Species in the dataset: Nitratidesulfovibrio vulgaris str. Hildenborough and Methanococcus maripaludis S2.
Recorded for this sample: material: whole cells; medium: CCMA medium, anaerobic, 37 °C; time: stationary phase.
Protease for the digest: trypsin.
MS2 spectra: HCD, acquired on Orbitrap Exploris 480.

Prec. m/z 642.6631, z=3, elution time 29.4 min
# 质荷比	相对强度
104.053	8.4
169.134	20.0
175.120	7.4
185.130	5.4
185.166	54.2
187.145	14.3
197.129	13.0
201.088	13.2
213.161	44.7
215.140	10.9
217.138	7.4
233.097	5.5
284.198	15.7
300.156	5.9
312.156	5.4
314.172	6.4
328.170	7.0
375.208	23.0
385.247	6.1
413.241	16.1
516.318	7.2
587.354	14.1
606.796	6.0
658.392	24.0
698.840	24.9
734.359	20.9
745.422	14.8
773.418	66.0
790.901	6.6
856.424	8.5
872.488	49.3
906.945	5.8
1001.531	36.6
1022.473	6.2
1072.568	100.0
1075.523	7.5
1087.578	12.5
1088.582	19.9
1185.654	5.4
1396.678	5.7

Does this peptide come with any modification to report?
No reportable modification.

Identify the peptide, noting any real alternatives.
ITMIAPSHGQIWTDPMK
Assignment confidence: 0.99
Also possible: none

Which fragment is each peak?
immonium M (104.05); a2 (187.15); b2-H2O (197.13); b2 (215.14); b3-H2O (328.17); y3 (375.21); y10++ (606.80); y12++ (698.84); y13++ (734.36); y14++ (790.90); y15++ (856.42); y16++ (906.95); y9 (1075.52); y12 (1396.68)
Probably mixed in: VLAEVDAAEVLR (2+), giving y1 (175.12); b2 (213.16); b3 (284.20); b4 (413.24); y4 (516.32); y5 (587.35); y6 (658.39); y7 (773.42); y8 (872.49); y9 (1001.53); y10 (1072.57); y11 (1185.65)